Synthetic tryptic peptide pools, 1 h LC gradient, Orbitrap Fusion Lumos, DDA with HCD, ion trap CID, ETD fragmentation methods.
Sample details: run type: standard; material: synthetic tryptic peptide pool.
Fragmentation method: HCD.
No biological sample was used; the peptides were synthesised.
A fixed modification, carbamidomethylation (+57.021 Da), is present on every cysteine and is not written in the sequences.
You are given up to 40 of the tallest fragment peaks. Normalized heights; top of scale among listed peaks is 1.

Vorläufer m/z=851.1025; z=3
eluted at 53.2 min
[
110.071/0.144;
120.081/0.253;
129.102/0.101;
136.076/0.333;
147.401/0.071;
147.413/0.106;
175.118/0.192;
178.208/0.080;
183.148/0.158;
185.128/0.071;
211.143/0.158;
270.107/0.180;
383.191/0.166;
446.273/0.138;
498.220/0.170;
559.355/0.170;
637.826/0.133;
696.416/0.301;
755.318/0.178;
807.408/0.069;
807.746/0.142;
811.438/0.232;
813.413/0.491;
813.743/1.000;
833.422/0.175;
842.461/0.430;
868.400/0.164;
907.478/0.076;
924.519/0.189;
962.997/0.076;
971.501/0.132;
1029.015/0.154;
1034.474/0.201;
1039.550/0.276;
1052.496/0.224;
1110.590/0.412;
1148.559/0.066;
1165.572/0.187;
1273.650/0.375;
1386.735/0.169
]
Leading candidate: IPGDLDQEPSLLYADLDHLALSR 0.99
Modifications: none
Elemental formula: C113H179N29O38
Monoisotopic mass: 2550.2966 Da
Matched intensity: 79%
Cleavages seen: 15 of 22
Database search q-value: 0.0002
Residues the ladder does not order: G3-D4, L5-E8, P9-S10, A20-S22
Fragment matches: 813.743 [y22+++ isotope]; 813.413 [y22+++]; 842.461 [y15++]; 1110.590 [y10]; 1273.650 [y11]; 136.076 [imm Y]; 696.416 [y6]; 1039.550 [y9]; 811.438 [y7]; 1052.496 [b10]; 1034.474 [b10-H2O]; 175.118 [y1]; 924.519 [y8]; 1165.572 [b11]; 270.107 [int(PGD)]; 498.220 [int(PGDLD)]; 559.355 [y5]; 1386.735 [y12]; 383.191 [b4]; 868.400 [b8]; 183.148 [a2]; 211.143 [b2]; 110.071 [imm H]; 446.273 [y4]; 185.128 [int(LA)]; 1148.559 [b11-NH3]